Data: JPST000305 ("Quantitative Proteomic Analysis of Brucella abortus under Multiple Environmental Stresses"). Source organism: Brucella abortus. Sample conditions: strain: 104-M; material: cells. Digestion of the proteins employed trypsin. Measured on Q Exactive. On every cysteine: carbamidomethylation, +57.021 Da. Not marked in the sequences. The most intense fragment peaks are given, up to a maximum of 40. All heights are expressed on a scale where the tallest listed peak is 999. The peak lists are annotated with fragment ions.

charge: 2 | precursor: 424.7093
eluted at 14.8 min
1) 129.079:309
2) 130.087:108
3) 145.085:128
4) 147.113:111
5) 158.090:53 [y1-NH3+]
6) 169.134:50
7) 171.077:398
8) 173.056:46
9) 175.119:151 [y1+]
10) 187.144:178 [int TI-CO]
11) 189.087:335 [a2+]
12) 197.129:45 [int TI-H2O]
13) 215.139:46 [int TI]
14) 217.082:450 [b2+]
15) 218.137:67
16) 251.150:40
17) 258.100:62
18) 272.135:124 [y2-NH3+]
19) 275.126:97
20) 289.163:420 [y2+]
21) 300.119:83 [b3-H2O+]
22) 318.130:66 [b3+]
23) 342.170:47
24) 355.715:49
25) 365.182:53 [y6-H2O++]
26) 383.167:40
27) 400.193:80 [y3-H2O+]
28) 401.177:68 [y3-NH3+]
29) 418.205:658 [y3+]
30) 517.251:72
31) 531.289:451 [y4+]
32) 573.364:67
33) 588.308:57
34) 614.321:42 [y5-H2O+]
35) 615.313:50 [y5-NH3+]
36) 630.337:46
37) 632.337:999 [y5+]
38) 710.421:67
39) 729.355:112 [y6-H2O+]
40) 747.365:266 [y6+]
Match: TDTIENR
Confidence in the match: near certain, 99%
Mods: none | Calculated monoisotopic mass: 847.4036 Da | Error: +0.6 ppm | Explained intensity: 72% | Protein match: Endoribonuclease L-PSP/chorismate mutase-like domain-containing protein (BruAb1_1171, Q57CX4) | Position in protein: 2-8 | Neutral mass: 847.404 Da
Apparently also in the isolation window: HHLELAK, charge 2, m/z 424.24; its peaks: y1+ 147.113, b2+ 275.126, b4+ 517.251, y5+ 573.364, b5+ 630.337, y6+ 710.421